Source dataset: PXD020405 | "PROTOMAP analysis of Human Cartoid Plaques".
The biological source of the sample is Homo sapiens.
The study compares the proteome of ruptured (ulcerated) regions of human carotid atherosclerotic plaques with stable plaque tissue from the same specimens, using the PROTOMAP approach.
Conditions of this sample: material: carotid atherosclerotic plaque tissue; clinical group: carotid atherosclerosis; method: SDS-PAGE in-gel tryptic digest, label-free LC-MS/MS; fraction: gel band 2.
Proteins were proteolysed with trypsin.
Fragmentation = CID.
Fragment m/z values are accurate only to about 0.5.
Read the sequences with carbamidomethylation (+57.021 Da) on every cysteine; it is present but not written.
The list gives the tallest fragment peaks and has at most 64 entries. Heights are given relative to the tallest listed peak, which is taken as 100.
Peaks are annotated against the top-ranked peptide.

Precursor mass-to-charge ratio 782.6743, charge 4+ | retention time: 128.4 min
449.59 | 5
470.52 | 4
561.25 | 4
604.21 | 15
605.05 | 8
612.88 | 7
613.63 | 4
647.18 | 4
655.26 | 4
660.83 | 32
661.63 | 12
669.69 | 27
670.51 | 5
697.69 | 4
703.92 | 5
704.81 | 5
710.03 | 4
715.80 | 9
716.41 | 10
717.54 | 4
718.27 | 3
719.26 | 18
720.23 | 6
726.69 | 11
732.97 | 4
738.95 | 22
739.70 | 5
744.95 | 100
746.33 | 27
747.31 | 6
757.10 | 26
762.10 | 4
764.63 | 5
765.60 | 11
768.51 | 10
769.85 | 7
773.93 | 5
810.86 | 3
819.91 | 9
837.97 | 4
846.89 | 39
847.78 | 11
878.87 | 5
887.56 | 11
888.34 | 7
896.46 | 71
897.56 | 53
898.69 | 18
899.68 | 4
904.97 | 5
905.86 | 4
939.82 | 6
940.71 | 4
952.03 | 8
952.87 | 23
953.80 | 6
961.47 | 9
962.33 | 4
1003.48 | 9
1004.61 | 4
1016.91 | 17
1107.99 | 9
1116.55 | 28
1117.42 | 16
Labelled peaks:
660.83	y12(2+)
846.89	y16(2+)
896.46	y17(2+) +V
952.87	y18(2+) +I
1003.48	y19(2+) +T
1116.55	y21(2+) +PE
768.51	b8
719.26	b14(2+)
819.91	b16(2+) +NS
Best hit: RAGLELGAEPETIVNSGLISPEGLAIDHIR
Match confidence: high, 90%
PTMs: none | Formula: C136H227N39O45 | Bond coverage: 8 of 29 | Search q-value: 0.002 | Protein match: Nidogen-2 (NID2, Q14112) | Taxon: Homo sapiens | Measured neutral mass: 3126.668 Da | Cleavage: one end was not made by the enzyme